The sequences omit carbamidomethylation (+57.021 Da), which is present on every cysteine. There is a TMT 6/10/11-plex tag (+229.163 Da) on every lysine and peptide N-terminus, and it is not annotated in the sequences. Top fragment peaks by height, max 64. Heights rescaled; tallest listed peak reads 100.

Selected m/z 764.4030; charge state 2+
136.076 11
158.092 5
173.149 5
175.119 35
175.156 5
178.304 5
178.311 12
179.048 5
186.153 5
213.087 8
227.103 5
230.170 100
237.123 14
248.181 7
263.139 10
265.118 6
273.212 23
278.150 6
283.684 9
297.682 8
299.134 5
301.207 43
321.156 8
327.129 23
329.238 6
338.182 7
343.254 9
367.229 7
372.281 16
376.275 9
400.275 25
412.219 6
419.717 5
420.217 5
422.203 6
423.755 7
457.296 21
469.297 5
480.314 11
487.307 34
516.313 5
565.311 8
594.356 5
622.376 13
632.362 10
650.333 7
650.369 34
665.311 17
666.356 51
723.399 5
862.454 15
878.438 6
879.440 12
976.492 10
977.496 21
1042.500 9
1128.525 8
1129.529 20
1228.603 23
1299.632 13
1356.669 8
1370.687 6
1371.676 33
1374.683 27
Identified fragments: 175.12 -> y1; 338.18 -> y2; 666.36 -> y5; 878.44 -> y7; 1128.53 -> y9; 301.21 -> b1; 400.28 -> b2; 487.31 -> b3; 650.37 -> b4; 862.45 -> b6; 976.49 -> b7; 158.09 -> y1-NH3; 321.16 -> y2-NH3; 422.20 -> y3-NH3; 469.30 -> b3-H2O; 632.36 -> b4-H2O; 273.21 -> a1; 372.28 -> a2; 622.38 -> a4; 327.13 -> int PDN; 136.08 -> imm(Y); 230.17 -> intact tag
Rank 1: AVSYPDNLTYR
Estimated confidence: confident, 99%
Chemical formula: C66[13C]4H107N16[15N]O21 | Mass error: -1.1 ppm | Source protein: Diacylglycerol O-acyltransferase 1 (Dgat1, Q9Z2A7) | Cleavage: one end was not made by the enzyme

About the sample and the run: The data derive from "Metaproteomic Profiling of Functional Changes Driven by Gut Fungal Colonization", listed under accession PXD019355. Sample source (organism): Mus musculus. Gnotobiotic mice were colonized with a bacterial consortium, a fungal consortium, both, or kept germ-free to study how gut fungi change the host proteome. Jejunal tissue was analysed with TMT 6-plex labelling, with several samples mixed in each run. Sample details: material: jejunal tissue. Proteolysis was carried out with trypsin. Which instrument and fragmentation? Orbitrap Fusion Lumos and HCD.